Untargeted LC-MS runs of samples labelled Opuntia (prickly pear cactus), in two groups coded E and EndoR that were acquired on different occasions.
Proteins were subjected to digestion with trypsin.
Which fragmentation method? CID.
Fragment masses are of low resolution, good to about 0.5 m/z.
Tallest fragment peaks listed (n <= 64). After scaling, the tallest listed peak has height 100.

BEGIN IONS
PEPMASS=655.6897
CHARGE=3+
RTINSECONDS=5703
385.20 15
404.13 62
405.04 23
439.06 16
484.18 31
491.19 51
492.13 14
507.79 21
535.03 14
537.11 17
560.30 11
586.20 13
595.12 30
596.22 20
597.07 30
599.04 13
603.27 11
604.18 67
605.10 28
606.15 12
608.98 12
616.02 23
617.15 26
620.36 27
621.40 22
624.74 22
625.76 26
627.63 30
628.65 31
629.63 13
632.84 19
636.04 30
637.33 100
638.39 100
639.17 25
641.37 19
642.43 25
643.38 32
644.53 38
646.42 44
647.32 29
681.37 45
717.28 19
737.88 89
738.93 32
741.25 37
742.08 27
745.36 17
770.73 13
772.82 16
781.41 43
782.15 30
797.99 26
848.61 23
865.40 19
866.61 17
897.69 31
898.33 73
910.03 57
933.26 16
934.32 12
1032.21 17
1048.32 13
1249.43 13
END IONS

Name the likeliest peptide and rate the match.
1. AVVDVFNSSISELISSVAK (confident)

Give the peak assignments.
| m/z | ion |
|---|---|
| 385.20 | b4 |
| 404.13 | y4 |
| 405.04 | y4 M+1 |
| 484.18 | b5 |
| 491.19 | y5 |
| 492.13 | y5 M+1 |
| 507.79 | b10-H2O 2+ |
| 560.30 | b11 2+ |
| 586.20 | y6-H2O |
| 603.27 | a6 |
| 604.18 | y6 |
| 605.10 | y6 M+1 |
| 624.74 | b12 2+ |
| 681.37 | b13 2+ |
| 717.28 | y7 |
| 737.88 | b14 2+ |
| 741.25 | y14 2+ |
| 745.36 | b7 |
| 781.41 | b15 2+ |
| 848.61 | y16 2+ |
| 865.40 | b17-H2O 2+ |
| 898.33 | y17 2+ |
| 910.03 | b18 2+ |
| 933.26 | y9 |
| 934.32 | y9 M+1 |